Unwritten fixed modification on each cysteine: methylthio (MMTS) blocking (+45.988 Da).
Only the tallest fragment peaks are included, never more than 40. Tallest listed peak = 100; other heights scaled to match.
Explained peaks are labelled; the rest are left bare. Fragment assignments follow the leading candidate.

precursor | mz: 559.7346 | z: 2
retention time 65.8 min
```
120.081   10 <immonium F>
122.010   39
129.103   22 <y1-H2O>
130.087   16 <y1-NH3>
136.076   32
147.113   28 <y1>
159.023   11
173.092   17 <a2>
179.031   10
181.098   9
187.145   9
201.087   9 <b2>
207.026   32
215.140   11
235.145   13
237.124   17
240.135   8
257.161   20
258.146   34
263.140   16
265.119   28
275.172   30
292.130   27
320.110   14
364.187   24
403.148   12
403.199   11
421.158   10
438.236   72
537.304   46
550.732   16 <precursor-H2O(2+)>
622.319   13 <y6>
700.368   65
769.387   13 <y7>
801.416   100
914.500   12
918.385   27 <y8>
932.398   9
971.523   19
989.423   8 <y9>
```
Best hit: EACFAVEGPK with a sodium ion in place of a proton (+21.982 Da); the site is not settled
Reliability: 90%
Other contenders: none
Taxon: Bos taurus

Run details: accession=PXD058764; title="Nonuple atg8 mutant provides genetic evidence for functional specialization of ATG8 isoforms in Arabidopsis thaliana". The sample was sourced from Arabidopsis thaliana. The sample: strain: Col-0; material: seedlings, 7-day-old; extract: streptavidin pull-down of biotinylated proteins, on-bead trypsin digest. Protease used: trypsin. These are HCD spectra acquired on Orbitrap Exploris 480.